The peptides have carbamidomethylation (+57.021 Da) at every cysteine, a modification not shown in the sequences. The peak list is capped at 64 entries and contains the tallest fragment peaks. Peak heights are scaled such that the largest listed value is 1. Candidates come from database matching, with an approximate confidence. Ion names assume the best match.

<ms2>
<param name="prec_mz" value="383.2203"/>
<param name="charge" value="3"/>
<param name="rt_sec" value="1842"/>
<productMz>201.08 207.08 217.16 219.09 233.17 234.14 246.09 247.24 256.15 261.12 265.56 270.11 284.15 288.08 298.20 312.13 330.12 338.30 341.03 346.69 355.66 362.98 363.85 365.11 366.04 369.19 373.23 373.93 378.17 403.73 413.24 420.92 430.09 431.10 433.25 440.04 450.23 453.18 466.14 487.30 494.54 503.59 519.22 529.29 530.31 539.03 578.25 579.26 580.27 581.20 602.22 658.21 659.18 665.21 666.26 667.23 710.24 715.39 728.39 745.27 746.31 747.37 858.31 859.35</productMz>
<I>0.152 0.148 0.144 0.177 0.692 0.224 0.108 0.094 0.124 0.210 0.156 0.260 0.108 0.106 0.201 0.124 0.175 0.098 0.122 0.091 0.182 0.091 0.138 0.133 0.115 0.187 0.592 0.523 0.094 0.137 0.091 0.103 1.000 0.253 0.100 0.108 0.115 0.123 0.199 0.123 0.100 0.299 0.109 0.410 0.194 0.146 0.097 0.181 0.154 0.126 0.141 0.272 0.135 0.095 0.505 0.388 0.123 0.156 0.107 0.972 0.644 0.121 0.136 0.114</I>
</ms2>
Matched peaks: 430.09 y_3, 529.29 y_4, 658.21 y_5, 745.27 y_6, 858.31 y_7, 539.03 y_9++, 487.30 b_9++, 373.23 y_2 or y_6++, 431.10 y_3 iso1, 530.31 y_4 iso1, 659.18 y_5 iso1
Proposed peptides:
1. AAFLSEVGK(but)R (85%)
Formula: C52H86N14O15 | Calculated mass: 1146.6397 Da | Matched intensity: 31% | Bonds covered: 7 of 9 | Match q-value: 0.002 | Species: Bacillus subtilis | Observed mass: 1146.639 Da

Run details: Source species: Bacillus subtilis subsp. subtilis NCIB 3610 = ATCC 6051 = DSM 10. Conditions of this sample: strain: NCIB 3610; material: pellicle biofilm cells; time: 28 h. Peptides were produced with trypsin as the protease. Fragmentation by HCD. Fragment m/z values are accurate only to about 0.5.